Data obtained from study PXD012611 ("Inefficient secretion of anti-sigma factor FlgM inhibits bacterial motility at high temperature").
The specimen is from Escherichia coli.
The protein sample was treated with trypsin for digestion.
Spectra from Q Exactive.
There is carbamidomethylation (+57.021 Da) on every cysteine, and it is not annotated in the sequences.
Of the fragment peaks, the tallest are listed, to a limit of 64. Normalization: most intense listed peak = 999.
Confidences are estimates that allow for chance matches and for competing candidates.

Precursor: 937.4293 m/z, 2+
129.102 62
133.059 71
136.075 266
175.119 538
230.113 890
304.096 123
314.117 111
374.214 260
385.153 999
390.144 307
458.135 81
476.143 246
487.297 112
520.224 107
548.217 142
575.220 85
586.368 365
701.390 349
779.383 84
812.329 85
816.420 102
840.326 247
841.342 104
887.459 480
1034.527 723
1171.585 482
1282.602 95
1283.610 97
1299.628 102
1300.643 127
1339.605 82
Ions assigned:
175.119  y1
304.096  b3
374.214  y3
458.135  b5-H2O
476.143  b5
487.297  y4
575.220  b6
586.368  y5
701.390  y6
812.329  a8
816.420  y7
840.326  b8
887.459  y8
1034.527  y9
1171.585  y10
1282.602  y11-NH3
1283.610  y11-NH3 13C
1299.628  y11
Sequence: GDMGDVQHFADDVIAQR
Match probability: 99%
Runners-up: n/a
Mods: none | Formula: C78H120N24O28S | Mass error: +0.8 ppm | Cleavages seen: 12 of 16 | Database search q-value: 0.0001 | Protein match: Nickel-responsive regulator (nikR, P0A6Z8) | Observed mass: 1872.844 Da